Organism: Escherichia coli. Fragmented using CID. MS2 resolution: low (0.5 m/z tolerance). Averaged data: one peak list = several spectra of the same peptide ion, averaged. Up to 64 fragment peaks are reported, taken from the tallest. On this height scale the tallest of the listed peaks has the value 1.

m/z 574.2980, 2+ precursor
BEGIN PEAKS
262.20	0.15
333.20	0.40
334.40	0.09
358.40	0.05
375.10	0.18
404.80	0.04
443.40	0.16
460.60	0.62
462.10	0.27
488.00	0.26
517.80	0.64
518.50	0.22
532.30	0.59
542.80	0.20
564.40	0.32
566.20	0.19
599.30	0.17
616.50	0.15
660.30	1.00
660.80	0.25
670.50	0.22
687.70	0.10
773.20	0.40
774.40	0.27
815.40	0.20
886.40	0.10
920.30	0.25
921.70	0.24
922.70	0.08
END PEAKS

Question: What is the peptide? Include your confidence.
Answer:
1. INM(ox)IQAGAASR (confidence 99%)

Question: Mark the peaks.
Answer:
mz,ion
262.20,y2
333.20,y3
532.30,y6
660.30,y7
773.20,y8
920.30,y9
460.60,y9++
517.80,y10++
375.10,b3
488.00,b4
616.50,b5
815.40,b8
886.40,b9
358.40,b3-NH3
599.30,b5-NH3